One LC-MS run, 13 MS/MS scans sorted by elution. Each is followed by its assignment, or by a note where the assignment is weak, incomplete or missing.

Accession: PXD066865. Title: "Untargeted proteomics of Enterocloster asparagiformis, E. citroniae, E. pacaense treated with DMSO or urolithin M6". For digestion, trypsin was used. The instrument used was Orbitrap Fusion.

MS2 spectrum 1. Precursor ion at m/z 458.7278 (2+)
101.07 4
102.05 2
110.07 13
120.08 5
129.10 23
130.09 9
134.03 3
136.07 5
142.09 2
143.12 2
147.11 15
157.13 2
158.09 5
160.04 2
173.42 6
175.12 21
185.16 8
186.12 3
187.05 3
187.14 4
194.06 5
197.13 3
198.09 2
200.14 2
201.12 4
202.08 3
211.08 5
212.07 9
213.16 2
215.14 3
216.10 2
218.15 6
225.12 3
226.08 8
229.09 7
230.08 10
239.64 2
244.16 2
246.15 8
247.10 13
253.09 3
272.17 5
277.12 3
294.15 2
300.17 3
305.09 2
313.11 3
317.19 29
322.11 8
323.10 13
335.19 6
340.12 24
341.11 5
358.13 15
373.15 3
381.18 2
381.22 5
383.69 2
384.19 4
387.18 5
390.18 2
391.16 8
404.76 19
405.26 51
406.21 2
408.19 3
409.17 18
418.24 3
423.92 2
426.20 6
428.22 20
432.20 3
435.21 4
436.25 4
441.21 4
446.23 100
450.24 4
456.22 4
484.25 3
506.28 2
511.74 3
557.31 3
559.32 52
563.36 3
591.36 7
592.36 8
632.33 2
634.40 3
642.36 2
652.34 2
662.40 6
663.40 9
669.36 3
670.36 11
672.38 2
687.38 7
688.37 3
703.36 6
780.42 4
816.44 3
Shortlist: {"(fo)-SNQIEAAR": 0.65, "S(fo)NQIEAAR": 0.20}
Assignments (best match): y1 +R 175.12 | y2 +A 246.15 | y3 +A 317.19 | y4 +E 446.23 | y5 +I 559.32 | y6 +Q 687.38 | b2 +(fo)-SN 230.08 | b3 +Q 358.13 | y1-NH3 158.09 | y3-NH3 300.17 | y4-H2O 428.22 | y6-H2O 669.36 | y6-H2O^2 335.19 | b2-H2O 212.07 | b3-H2O 340.12 | b3-NH3 341.11 | a2 202.08 | immonium Q 101.07 | immonium E 102.05

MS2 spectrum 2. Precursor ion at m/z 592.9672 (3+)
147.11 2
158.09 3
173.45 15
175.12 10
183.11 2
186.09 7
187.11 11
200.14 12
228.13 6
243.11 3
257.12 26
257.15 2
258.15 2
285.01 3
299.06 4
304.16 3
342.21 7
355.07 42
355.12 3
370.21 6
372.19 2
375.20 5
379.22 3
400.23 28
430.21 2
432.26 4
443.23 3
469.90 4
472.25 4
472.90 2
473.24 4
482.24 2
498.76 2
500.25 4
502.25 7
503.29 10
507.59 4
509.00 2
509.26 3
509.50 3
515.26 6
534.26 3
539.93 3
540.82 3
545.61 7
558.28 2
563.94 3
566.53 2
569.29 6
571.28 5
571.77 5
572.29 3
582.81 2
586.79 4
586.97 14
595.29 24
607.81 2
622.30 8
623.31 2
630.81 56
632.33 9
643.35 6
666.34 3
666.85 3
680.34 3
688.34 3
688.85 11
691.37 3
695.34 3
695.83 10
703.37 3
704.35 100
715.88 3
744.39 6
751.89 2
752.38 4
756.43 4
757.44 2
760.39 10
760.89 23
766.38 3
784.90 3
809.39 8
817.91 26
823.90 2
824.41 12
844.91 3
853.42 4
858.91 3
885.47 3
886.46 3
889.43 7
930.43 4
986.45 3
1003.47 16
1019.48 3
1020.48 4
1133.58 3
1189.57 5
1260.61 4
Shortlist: {"AANLFAK(cm)NEQEAKER": 0.75}
Assignments: y1 +R 175.12 | y2 +E 304.16 | y3 +K 432.26 | y4 +A 503.29 | y5 +E 632.33 | y6 +Q 760.39 | y7 +E 889.43 | y8 +N 1003.47 | y8^2 502.25 | y9 +K(cm) 1189.57 | y9^2 595.29 | y10 +A 1260.61 | y10^2 630.81 | y11^2 +F 704.35 | y12^2 +L 760.89 | y12^3 507.59 | y13^2 +N 817.91 | y13^3 545.61 | y14^2 +A 853.42 | y14^3 569.29 | b3 +AAN 257.12 | b4 +L 370.21 | b9^2 509.26 | y1-NH3 158.09 | y6-NH3^2 372.19 | y8-NH3 986.45 | y9-NH3^2 586.79 | y10-NH3^2 622.30 | y11-H2O^2 695.34 | y11-NH3^2 695.83 | y12-H2O^2 751.89 | y12-NH3^2 752.38 | y13-NH3^2 809.39 | y14-NH3^2 844.91 | b5-NH3 500.25 | a4 342.21 | precursor-H2O^3 586.97 | int. AN 186.09 | int. AK 200.14 | int. NL 228.13 | int. NLF 375.20

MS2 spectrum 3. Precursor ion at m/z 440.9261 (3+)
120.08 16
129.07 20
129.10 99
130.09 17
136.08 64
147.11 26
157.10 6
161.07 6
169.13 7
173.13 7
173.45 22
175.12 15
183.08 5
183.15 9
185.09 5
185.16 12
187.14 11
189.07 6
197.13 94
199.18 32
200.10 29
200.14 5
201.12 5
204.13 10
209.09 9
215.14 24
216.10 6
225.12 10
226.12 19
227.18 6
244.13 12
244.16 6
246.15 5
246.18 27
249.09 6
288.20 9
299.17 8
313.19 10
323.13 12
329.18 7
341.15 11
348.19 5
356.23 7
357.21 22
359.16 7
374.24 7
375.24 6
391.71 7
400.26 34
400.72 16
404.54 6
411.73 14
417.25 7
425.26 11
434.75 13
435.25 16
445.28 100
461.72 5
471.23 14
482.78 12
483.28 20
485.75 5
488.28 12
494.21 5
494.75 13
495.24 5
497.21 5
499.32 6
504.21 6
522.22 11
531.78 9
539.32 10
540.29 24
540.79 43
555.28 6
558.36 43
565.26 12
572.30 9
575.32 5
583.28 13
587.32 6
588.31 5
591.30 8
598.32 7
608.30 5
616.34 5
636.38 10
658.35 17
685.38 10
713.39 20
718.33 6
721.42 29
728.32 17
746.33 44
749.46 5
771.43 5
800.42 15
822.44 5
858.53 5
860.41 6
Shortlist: {"DKTNIIHVPVGK": 0.90}
Cleavages seen: 7 of 11
Order not shown by the fragments: D1-K2, T3-I5, P9-V10
Assignments: y1 +K 147.11 | y2 +G 204.13 | y4 +PV 400.26 | y5 +V 499.32 | y6 +H 636.38 | y7 +I 749.46 | y7^2 375.24 | y10^2 +TNI 539.32 | b2 +DK 244.13 | b5 +TNI 572.30 | b6 +I 685.38 | b7 +H 822.44 | b7^2 411.73 | y1-H2O 129.10 | y1-NH3 130.09 | b2-H2O 226.12 | b5-NH3 555.28 | precursor-NH3^3 435.25

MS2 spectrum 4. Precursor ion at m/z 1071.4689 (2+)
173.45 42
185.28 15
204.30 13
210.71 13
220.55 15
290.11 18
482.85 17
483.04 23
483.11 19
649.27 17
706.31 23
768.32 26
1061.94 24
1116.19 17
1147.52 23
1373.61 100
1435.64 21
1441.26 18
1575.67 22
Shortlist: {"C[+58.0055]KEFTTPEGQQQGAEIC[+58.0055]R picked at isotope +1": 0.60}
Assignments: y6 706.31 | y10 1147.52 | y12 +PE 1373.61 | b2 +C[+58.0055]K 290.11 | b6 768.32 | b12 1435.64 | b5-H2O 649.27

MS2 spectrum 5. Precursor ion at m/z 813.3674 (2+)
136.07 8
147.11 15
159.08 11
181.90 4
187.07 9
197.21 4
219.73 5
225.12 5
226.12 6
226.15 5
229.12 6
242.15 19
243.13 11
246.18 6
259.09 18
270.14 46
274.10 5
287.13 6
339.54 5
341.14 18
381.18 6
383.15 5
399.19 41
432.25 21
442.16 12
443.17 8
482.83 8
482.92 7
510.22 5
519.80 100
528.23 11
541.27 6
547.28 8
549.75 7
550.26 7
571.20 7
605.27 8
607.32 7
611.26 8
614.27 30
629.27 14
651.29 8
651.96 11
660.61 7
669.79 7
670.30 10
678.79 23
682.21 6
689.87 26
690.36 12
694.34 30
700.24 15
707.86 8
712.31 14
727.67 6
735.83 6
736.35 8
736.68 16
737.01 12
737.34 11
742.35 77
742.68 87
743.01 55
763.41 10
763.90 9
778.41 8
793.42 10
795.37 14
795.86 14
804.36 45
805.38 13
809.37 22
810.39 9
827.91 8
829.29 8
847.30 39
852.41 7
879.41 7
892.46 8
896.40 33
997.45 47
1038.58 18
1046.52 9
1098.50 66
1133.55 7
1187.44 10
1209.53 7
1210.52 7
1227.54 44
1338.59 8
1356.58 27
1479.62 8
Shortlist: {"(fo)-QIEETTSDFDREK": 0.90}
Cleavages seen: 10 of 12
Order not shown by the fragments: Q1-I2, R11-E12
Assignments: y1 +K 147.11 | y3 +RE 432.25 | y4 +D 547.28 | y5 +F 694.34 | y6 +D 809.37 | y7 +S 896.40 | y8 +T 997.45 | y9 +T 1098.50 | y9^2 549.75 | y10 +E 1227.54 | y10^2 614.27 | y11 +E 1356.58 | y11^2 678.79 | b2 +(fo)-QI 270.14 | b3 +E 399.19 | b4 +E 528.23 | b5 +T 629.27 | b12 1479.62 | y10-H2O 1209.53 | y10-NH3 1210.52 | y10-H2O^2 605.27 | y11-H2O^2 669.79 | b3-H2O 381.18 | b4-H2O 510.22 | b5-H2O 611.26 | b6-H2O 712.31 | a2 242.15 | precursor-H2O^2 804.36 | int. IE-H2O 225.12 | int. IE 243.13 | int. EE 259.09

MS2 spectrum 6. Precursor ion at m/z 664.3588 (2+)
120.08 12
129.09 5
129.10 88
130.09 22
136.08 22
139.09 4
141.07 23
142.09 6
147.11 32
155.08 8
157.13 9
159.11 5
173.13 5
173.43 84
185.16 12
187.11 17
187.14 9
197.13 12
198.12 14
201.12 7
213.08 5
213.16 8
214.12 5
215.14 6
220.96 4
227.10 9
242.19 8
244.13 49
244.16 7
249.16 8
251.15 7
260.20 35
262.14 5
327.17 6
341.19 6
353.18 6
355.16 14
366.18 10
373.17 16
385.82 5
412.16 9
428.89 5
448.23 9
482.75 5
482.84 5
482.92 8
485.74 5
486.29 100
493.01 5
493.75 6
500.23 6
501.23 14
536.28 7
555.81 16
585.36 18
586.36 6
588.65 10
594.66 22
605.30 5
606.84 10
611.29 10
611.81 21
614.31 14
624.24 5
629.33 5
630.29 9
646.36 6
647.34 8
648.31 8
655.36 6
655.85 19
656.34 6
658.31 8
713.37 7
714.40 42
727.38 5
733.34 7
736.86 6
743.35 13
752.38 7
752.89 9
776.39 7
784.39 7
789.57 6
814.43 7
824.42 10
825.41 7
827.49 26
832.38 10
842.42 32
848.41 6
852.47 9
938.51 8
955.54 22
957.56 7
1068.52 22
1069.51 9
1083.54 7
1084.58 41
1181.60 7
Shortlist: {"GK(cm)EQIEVPELK": 0.70}
Assignments: y1 +K 147.11 | y2 +L 260.20 | y4 +PE 486.29 | y5 +V 585.36 | y6 +E 714.40 | y7 +I 827.49 | y8 +Q 955.54 | y9 +E 1084.58 | b2 +GK(cm) 244.13 | b3 +E 373.17 | b4 +Q 501.23 | b5 +I 614.31 | b6 +E 743.35 | b7 +V 842.42 | b9 +PE 1068.52 | b10 +L 1181.60 | y1-H2O 129.10 | y1-NH3 130.09 | y2-H2O 242.19 | y8-NH3 938.51 | b2-NH3 227.10 | b3-H2O 355.16 | b7-H2O 824.42 | a7 814.43 | precursor-H2O^2 655.36 | precursor-NH3^2 655.85 | int. VP 197.13

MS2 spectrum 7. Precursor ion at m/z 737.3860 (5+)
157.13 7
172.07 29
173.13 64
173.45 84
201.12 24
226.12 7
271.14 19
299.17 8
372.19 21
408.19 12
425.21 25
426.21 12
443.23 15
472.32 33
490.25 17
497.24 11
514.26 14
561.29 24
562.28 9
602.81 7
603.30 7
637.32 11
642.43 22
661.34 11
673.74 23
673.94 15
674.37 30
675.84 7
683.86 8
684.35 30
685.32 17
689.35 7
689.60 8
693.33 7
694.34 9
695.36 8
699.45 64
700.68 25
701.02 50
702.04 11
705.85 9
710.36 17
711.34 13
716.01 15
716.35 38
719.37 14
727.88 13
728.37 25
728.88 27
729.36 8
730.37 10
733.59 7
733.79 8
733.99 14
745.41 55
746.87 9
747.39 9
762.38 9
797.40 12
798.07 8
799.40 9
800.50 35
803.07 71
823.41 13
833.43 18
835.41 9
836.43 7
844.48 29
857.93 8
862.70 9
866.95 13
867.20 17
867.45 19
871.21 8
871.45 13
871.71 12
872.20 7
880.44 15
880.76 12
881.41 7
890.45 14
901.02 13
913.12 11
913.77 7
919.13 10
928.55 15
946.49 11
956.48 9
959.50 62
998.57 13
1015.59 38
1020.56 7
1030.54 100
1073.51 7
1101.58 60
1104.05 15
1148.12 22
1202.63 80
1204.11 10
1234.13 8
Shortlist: {"TVGENIKGC[+58.0055]ANKNPDVIRPVENPYSQTGGIAILR picked at isotope +1": 0.90}
Assignments: y4 472.32 | y6 +GI 642.43 | y7 +G 699.45 | y8 +T 800.50 | y9 +Q 928.55 | y10 +S 1015.59 | y21^2 1148.12 | b2 +TV 201.12 | b12^2 637.32 | b12^3 425.21 | b13^2 +N 694.34 | b22^2 1204.11 | b22^3 803.07 | b23^3 +P 835.41 | y10-NH3 998.57 | b13-H2O^2 685.32 | a2 173.13 | precursor-H2O^5 733.59 | precursor-NH3^5 733.79 | int. GGIA 299.17 | precursor-NH3^5 13C 733.99

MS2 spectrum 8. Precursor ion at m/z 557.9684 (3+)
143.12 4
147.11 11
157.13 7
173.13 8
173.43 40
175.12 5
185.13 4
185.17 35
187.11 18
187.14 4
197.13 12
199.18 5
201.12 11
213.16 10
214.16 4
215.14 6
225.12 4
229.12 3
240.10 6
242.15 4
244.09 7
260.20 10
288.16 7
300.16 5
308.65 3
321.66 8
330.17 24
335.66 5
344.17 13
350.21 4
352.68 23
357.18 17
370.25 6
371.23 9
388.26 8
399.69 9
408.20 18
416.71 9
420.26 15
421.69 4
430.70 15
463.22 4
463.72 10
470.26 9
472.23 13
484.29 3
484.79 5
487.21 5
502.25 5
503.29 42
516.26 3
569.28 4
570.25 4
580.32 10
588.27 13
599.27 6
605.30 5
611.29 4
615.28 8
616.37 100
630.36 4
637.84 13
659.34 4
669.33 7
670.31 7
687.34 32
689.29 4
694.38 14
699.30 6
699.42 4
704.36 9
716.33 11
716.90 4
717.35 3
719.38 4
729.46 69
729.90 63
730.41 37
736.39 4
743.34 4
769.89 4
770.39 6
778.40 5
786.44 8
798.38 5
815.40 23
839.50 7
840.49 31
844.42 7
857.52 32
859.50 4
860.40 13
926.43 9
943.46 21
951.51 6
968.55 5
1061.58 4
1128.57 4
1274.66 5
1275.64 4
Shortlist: {"VTK(cm)DNAQQILDQLK": 0.75}
Assignments: y1 +K 147.11 | y2 +L 260.20 | y3 +Q 388.26 | y4 +D 503.29 | y5 +L 616.37 | y6 +I 729.46 | y7 +Q 857.52 | y12^2 736.39 | b2 +VT 201.12 | b4 +K(cm)D 502.25 | b5^2 +N 308.65 | b6 +A 687.34 | b6^2 344.17 | b7 +Q 815.40 | b7^2 408.20 | b8 +Q 943.46 | b8^2 472.23 | y3-H2O 370.25 | y3-NH3 371.23 | y7-H2O 839.50 | y7-NH3 840.49 | y7-H2O^2 420.26 | y8-NH3 968.55 | y8-H2O^2 484.29 | y8-NH3^2 484.79 | y13-NH3^2 778.40 | b5-NH3 599.27 | b6-H2O 669.33 | b6-NH3 670.31 | b6-NH3^2 335.66 | b7-NH3 798.38 | b7-NH3^2 399.69 | b8-NH3 926.43 | b8-H2O^2 463.22 | b8-NH3^2 463.72 | a2 173.13 | a6 659.34 | int. LD 229.12 | int. DQ 244.09 | int. TK(cm) 288.16 | int. LDQ 357.18 | int. QILD 470.26

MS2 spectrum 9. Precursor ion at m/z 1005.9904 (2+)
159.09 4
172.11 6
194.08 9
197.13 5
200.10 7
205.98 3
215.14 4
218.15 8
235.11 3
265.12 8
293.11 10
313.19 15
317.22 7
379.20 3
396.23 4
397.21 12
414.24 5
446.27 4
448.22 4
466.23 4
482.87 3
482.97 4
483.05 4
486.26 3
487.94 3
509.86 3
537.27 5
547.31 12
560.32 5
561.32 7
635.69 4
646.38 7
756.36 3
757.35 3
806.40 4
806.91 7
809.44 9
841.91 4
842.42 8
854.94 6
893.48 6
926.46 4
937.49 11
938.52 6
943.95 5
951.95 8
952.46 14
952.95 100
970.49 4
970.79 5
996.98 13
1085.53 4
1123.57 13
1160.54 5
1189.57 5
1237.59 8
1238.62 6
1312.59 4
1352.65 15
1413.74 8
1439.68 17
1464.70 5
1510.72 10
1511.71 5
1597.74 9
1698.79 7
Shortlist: {"QALTSASNN(deam)WGAYVTEAVK": 0.90, "QALTSASN(deam)NWGAYVTEAVK": 0.05}
Cleavages seen: 14 of 18
Order not shown by the fragments: Q1-A2, G11-A12, A17-K19
Assignments (best match): y3 +AVK 317.22 | y4 +E 446.27 | y5 +T 547.31 | y6 +V 646.38 | y7 +Y 809.44 | y9 +GA 937.49 | y10 +W 1123.57 | y11 +N(deam) 1238.62 | y12 +N 1352.65 | y13 +S 1439.68 | y14 +A 1510.72 | y15 +S 1597.74 | y16 +T 1698.79 | b2 +QA 200.10 | b3 +L 313.19 | b4 +T 414.24 | b14 1464.70 | b4-H2O 396.23 | b4-NH3 397.21 | b8-NH3 756.36 | a2 172.11 | precursor-H2O^2 996.98 | immonium W 159.09

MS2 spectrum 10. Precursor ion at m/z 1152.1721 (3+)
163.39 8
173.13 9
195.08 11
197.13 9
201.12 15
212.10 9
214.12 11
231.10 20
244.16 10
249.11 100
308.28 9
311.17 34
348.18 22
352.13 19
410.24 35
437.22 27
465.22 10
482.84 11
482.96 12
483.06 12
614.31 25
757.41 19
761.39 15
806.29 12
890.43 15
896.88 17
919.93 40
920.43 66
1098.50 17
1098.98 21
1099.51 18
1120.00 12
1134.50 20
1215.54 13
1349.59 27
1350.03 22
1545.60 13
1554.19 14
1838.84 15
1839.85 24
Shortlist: {"KQEEVFEDESGAEDQAVSEEMAEEPVNVVTE picked at isotope +1": 0.90}
Cleavages seen: 9 of 30
Order not shown by the fragments: K1-V5, D8-E9, S10-A12, E13-A16, V17-E24, P25-V28, T30-E31
Assignments: y2 +TE 249.11 | y3 +V 348.18 | y7 757.41 | b5 614.31 | b6 +F 761.39 | b7 +E 890.43 | b9 +DE 1134.50 | b12 +SGA 1349.59 | b16^2 896.88 | y2-H2O 231.10 | int. PVN 311.17 | int. PVNV 410.24

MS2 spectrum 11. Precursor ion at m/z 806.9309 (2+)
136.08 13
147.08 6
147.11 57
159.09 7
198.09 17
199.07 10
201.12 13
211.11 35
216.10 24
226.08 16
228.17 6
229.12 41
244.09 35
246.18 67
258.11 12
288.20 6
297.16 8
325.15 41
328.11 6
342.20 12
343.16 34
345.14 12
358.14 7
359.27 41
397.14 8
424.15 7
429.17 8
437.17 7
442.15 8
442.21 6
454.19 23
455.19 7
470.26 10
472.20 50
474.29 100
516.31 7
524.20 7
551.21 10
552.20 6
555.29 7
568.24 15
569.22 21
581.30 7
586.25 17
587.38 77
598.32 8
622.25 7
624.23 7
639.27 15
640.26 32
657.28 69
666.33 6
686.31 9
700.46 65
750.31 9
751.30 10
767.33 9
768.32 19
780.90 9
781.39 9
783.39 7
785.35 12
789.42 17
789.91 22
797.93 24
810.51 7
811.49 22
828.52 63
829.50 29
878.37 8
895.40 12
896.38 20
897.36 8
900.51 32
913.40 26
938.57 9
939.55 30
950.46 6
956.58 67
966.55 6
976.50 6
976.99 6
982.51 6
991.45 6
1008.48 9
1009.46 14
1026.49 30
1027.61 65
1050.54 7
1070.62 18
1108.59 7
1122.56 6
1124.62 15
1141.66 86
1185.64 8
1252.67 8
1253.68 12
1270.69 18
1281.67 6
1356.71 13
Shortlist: {"VT(fo)NENAQQILDIVK": 0.65, "(fo)-VTNENAQQILDIVK": 0.10}
Assignments (best match): y1 +K 147.11 | y2 +V 246.18 | y3 +I 359.27 | y4 +D 474.29 | y5 +L 587.38 | y6 +I 700.46 | y7 +Q 828.52 | y8 +Q 956.58 | y9 +A 1027.61 | y10 +N 1141.66 | y11 +E 1270.69 | b2 +VT(fo) 229.12 | b3 +N 343.16 | b4 +E 472.20 | b5 +N 586.25 | b6 +A 657.28 | b7 +Q 785.35 | b8 +Q 913.40 | b9 +I 1026.49 | y2-H2O 228.17 | y7-H2O 810.51 | y7-NH3 811.49 | y8-H2O 938.57 | y8-NH3 939.55 | y10-NH3 1124.62 | y11-NH3 1253.68 | b2-H2O 211.11 | b3-H2O 325.15 | b4-H2O 454.19 | b5-H2O 568.24 | b5-NH3 569.22 | b6-H2O 639.27 | b6-NH3 640.26 | b7-H2O 767.33 | b7-NH3 768.32 | b8-H2O 895.40 | b8-NH3 896.38 | b9-H2O 1008.48 | b9-NH3 1009.46 | a2 201.12 | precursor-H2O^2 797.93 | int. T(fo)N-CO 216.10 | int. T(fo)N-H2O 226.08 | int. T(fo)N 244.09 | int. ILD 342.20 | int. NEN 358.14 | int. NENA 429.17 | int. QILD 470.26

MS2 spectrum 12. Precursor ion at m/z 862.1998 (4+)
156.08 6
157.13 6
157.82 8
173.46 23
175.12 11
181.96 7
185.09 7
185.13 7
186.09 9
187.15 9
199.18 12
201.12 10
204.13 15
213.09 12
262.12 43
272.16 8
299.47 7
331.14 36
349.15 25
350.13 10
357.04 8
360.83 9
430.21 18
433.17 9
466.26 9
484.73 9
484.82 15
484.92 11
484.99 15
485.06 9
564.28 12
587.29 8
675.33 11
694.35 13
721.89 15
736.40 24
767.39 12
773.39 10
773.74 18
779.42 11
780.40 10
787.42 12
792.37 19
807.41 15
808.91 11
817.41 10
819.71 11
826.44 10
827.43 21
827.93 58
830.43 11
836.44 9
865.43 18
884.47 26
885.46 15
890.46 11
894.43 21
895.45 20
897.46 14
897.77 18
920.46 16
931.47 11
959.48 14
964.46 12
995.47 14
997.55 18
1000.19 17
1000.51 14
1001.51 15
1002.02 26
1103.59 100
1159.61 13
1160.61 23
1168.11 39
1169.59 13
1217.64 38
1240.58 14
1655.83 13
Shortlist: {"FNSVYGETLVEPDILLPDNKAC[+58.0055]LRLPGIDGK picked at isotope +1": 0.90}
Assignments: y2 +GK 204.13 | y13^2 721.89 | y15^2 +PD 827.93 | y16^2 +L 884.47 | y18^2 +IL 997.55 | y20^2 +PD 1103.59 | y21^2 +E 1168.11 | y22^2 +V 1217.64 | b2 +FN 262.12 | b3 +S 349.15 | y21-NH3^2 1159.61 | b3-H2O 331.14 | b4-H2O 430.21 | int. YGE 350.13

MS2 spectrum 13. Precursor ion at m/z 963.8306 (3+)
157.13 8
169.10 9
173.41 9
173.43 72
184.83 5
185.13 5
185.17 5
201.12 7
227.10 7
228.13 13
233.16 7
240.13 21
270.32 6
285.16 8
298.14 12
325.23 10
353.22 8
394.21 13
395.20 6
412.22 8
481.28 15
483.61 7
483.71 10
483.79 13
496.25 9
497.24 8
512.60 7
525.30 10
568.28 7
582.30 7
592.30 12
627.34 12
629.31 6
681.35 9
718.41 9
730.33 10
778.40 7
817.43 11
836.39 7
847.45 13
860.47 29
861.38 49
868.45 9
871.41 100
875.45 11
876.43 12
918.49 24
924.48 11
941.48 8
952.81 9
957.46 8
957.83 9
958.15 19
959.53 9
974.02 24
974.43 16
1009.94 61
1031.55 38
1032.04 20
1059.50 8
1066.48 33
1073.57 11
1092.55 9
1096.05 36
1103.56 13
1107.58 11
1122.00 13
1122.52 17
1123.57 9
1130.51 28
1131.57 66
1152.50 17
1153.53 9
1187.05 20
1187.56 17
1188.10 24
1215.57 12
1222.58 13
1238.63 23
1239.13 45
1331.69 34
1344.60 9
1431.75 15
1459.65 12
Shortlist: {"LNGQTLAEDVVDTTTGEILAEAGTKVDK picked at isotope +1": 0.99}
Cleavages seen: 14 of 27
Order not shown by the fragments: L1-N2, E8-D9, V11-D12, T15-I18, A22-K28
Assignments: y7 718.41 | y8 +E 847.45 | y9 +A 918.49 | y10 +L 1031.55 | y14 1431.75 | y16^2 +TT 817.43 | y18^2 +VD 924.48 | y19^2 +V 974.02 | y21^2 +ED 1096.05 | y22^2 +A 1131.57 | y23^2 +L 1188.10 | y24^2 +T 1238.63 | b2 +LN 228.13 | b3 +G 285.16 | b6 +QTL 627.34 | b4-H2O 395.20 | b5-H2O 496.25 | b5-NH3 497.24 | b7-NH3 681.35 | b11-NH3 1123.57 | precursor-NH3^3 957.83 | y24^2 13C 1239.13